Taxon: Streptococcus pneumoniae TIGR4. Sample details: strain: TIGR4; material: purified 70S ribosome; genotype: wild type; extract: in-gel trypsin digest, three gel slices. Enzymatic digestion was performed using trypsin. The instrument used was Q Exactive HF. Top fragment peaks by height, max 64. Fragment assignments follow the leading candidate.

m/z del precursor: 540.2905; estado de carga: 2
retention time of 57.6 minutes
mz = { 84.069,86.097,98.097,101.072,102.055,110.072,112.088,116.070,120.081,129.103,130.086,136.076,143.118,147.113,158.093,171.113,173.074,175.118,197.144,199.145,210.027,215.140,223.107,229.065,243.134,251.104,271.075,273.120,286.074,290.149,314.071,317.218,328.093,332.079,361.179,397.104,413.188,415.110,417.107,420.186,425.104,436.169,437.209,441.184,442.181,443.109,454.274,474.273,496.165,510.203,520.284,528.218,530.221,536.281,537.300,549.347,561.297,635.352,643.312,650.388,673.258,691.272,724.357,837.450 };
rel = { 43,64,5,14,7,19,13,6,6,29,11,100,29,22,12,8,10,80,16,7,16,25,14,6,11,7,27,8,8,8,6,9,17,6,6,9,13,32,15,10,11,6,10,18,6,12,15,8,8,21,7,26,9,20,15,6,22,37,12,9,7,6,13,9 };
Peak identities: 175.12 = y1 +R, 361.18 = y3 +GE, 474.27 = y4 +I, 561.30 = y5 +S, 724.36 = y6 +Y, 837.45 = y7 +L, 243.13 = b2 +EL, 158.09 = y1-NH3, 102.06 = a1, 215.14 = a2, 86.10 = immonium L/I, 112.09 = immonium R-NH3, 136.08 = immonium Y
Candidate: ELLYSIGER
Confidence: about even
Competing matches: ELIYSIGER, about even
The I/L forms fit the peaks equally well.